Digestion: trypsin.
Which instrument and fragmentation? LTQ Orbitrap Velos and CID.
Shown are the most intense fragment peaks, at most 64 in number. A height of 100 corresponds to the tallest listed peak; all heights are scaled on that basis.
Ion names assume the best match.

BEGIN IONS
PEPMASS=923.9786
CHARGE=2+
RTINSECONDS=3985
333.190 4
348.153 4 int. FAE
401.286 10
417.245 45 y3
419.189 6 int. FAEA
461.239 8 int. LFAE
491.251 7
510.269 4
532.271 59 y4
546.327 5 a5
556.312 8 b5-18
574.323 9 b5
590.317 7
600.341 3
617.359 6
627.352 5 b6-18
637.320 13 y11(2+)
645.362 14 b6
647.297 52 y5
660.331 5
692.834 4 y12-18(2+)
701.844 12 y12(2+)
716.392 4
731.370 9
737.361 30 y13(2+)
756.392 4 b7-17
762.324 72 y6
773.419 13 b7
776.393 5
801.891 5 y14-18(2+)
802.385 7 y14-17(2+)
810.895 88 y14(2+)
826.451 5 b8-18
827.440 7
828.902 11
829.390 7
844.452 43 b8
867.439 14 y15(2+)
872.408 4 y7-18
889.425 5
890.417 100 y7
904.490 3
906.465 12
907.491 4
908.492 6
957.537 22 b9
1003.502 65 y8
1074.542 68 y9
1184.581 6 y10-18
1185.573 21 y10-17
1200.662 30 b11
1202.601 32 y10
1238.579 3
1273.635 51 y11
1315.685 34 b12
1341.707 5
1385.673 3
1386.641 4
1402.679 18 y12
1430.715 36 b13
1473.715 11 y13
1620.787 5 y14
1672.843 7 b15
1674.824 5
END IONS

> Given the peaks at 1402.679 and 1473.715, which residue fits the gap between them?
Observed difference: 71.036. Matching residue: alanine (A). Residue mass: 71.037.

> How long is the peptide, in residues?
Residue count: 16.

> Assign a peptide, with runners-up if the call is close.
1) ILFAEAQAIKDDDIQ[Deamidated]R 95%

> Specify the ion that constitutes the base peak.
You are looking at y7 at m/z 890.417, which corresponds to the last 7 residues (KDDDIQR), charge 1+.